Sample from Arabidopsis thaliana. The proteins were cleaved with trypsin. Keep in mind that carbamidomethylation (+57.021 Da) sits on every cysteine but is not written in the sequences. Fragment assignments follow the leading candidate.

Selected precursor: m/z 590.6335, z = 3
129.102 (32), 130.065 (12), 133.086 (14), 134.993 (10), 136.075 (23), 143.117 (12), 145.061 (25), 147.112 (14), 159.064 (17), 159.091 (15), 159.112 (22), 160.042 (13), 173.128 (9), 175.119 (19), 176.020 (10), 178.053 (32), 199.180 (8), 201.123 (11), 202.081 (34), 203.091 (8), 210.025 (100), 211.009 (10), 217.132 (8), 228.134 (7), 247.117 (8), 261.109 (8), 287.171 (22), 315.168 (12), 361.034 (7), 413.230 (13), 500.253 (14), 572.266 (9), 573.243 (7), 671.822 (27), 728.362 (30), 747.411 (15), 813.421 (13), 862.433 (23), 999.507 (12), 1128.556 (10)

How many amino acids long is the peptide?
Peptide length = 16 residues.

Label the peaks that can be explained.
b_2 145.061 | y_1 175.119 | b_3 202.081 | GGL internal 228.134 | a_4 287.171 | b_4 315.168 | y_8(2+) 500.253 | y_11(2+) 671.822 | y_12(2+) 728.362 | y_6 747.411 | y_14(2+) 813.421 | y_7 862.433 | y_8 999.507 | y_9 1128.556

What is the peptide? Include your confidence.
SGGLLDVEHDMEALKR
Posterior probability: 99%